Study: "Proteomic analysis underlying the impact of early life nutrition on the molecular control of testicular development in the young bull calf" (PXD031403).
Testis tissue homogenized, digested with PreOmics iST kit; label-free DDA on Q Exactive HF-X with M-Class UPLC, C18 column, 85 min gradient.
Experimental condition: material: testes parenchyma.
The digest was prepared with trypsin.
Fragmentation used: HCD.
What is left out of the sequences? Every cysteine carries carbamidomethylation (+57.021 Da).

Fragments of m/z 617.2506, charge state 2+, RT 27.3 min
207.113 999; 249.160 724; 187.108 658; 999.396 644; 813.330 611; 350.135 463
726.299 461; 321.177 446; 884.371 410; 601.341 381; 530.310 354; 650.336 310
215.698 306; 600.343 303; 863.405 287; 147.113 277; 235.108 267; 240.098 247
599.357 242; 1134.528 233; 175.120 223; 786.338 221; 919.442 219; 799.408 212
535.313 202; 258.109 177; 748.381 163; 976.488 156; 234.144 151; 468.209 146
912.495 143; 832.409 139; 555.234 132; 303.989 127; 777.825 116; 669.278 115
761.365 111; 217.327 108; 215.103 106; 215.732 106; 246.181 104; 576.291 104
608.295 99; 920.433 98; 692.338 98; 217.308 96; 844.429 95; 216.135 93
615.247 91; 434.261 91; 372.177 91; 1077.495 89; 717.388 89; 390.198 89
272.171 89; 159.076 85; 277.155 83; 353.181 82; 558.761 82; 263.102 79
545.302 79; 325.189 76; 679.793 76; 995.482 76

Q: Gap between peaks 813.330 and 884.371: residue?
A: The difference is 71.041, which corresponds to alanine (A), residue mass 71.037.

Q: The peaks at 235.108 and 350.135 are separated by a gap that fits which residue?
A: Gap: 115.027 | Match: aspartate (D) | Residue mass: 115.027

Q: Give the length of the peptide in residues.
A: A total of 11 residues.

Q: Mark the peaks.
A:
* 175.120 = y1 +R
* 555.234 = y4 +GYC
* 669.278 = y5 +N
* 726.299 = y6 +G
* 813.330 = y7 +S
* 884.371 = y8 +A
* 999.396 = y9 +D
* 235.108 = b2 +SF
* 350.135 = b3 +D
* 207.113 = a2

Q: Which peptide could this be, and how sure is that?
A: SFDASGNGYCR
Probability correct: 99%

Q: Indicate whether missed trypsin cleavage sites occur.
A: Count: 0.

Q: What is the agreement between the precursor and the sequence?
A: With a calculated m/z of 617.2513, the error comes to -1.1 ppm.

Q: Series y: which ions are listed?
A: y1, y4, y5, y6, y7, y8 and y9.